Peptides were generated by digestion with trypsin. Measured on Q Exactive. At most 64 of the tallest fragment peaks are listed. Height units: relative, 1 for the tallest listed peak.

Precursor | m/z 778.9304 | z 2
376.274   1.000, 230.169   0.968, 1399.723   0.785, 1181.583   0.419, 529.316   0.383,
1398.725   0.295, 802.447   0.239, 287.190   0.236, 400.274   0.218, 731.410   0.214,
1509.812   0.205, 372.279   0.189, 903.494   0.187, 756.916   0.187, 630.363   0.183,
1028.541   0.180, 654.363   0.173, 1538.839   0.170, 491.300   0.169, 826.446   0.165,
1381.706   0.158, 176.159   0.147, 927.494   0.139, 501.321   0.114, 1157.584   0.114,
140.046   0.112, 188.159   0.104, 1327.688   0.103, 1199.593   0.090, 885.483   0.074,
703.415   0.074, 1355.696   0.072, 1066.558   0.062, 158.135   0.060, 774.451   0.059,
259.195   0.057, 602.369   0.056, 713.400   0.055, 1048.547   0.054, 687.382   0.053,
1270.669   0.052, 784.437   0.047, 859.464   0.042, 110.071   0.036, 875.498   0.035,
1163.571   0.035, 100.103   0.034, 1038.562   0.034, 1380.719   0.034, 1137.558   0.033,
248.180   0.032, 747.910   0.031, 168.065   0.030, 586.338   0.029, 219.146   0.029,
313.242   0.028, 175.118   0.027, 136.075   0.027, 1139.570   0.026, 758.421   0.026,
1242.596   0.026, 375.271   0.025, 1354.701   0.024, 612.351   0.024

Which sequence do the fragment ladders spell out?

Charge 2+ and m/z 778.9304 put the neutral mass of the precursor at 1555.846 Da.

y series, read from the C-terminus, beginning at water plus a proton (19.018):
y1 376.274: +357.256 = K(+229.16)
y2 491.300: +115.026 = D
y3 654.363: +163.063 = Y
y5 826.446: +172.083 = a gap that fits A + T (order open)
y6 927.494: +101.048 = T
y7 1028.541: +101.047 = T
y8 1157.584: +129.043 = E
y9 1270.669: +113.085 = L/I
Intact peptide (MH+) less the final y ion: 286.18 = G with the terminal +229.16

Here is the b series, read from the N-terminus and starting from a proton (1.007):
b1 287.190: +286.183 = G with the terminal +229.16
b2 400.274: +113.084 = L/I
b3 529.316: +129.042 = E
b4 630.363: +101.047 = T
b5 731.410: +101.047 = T
b6 802.447: +71.037 = A
b7 903.494: +101.047 = T
b8 1066.558: +163.064 = Y
b9 1181.583: +115.025 = D
Last b ion to whole peptide (MH+, less water): 357.26 = K(+229.16)

It matches (tmt)-GLETTATYDK(tmt), which is 1555.850 Da by calculation. The mass differences alone cannot distinguish L from I.

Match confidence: 0.99
Explained peaks: 376.274: y1, 491.300: y2, 654.363: y3, 826.446: y5, 927.494: y6, 1028.541: y7, 1157.584: y8, 1270.669: y9, 287.190: b1, 400.274: b2, 529.316: b3, 630.363: b4, 731.410: b5, 802.447: b6, 903.494: b7, 1066.558: b8, 1181.583: b9, 1139.570: y8-H2O, 612.351: b4-H2O, 713.400: b5-H2O, 784.437: b6-H2O, 885.483: b7-H2O, 1048.547: b8-H2O, 1163.571: b9-H2O, 259.195: a1, 372.279: a2, 501.321: a3, 602.369: a4, 703.415: a5, 774.451: a6, 875.498: a7, 1038.562: a8, 136.075: Y immonium, 230.169: whole tag